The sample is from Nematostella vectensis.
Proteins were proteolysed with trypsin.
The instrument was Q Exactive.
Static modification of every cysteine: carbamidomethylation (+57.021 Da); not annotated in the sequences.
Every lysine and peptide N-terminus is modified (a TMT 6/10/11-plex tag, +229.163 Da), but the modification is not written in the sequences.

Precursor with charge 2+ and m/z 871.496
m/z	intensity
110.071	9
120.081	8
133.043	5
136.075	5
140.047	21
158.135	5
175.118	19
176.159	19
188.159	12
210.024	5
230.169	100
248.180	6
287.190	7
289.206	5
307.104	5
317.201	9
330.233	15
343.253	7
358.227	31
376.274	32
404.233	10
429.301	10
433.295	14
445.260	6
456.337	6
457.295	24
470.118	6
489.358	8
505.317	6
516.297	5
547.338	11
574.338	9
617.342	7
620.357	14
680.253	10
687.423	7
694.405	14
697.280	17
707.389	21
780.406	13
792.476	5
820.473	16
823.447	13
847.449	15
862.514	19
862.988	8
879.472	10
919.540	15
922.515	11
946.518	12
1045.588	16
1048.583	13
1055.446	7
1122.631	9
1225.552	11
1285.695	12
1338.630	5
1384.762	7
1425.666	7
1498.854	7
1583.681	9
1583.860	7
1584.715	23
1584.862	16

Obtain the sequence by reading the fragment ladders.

The precursor ion (m/z 871.496, charge 2+) has a neutral mass of 1740.977 Da.

y ladder, read from the C-terminal end, beginning with water plus a proton (19.018):
y1 376.274: +357.256 = K(+229.16)
y2 433.295: +57.021 = G
y3 547.338: +114.043 = N
y4 694.405: +147.067 = F
y5 823.447: +129.042 = E
y6 922.515: +99.068 = V
y8 1122.631: +200.116 = a gap consistent with L/I + S, or T + V
y9 1285.695: +163.064 = Y
y10 1384.762: +99.067 = V
Mass difference, last y ion to MH+: 357.22 = a gap consistent with Q, or A + G, after taking off the terminal +229.16

Starting from a proton (1.007), the b series reads from the N-terminus:
b1 287.190: +286.183 = G with the terminal +229.16
b2 358.227: +71.037 = A
b3 457.295: +99.068 = V
b4 620.357: +163.062 = Y
b5 707.389: +87.032 = S
b6 820.473: +113.084 = L/I
b7 919.540: +99.067 = V
b8 1048.583: +129.043 = E

Record: peptide GAVYSLVEFNGK, matched; mass 1740.982 Da, calculated. Telling L from I takes more than these masses.

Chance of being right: 0.99
Fragment ions: imm(F) at 120.08, imm(Y) at 136.08, tag ion at 230.17, b1 at 287.19, a2 at 330.23, b2 at 358.23, y1 at 376.27, a3 at 429.30, y2 at 433.30, b3 at 457.30, y3 at 547.34, b4 at 620.36, y4 at 694.41, b5 at 707.39, a6 at 792.48, b6 at 820.47, y5 at 823.45, precursor-NH3²⁺ at 862.99, b7 at 919.54, y6 at 922.52, b8 at 1048.58, y8 at 1122.63, y9 at 1285.70, y10 at 1384.76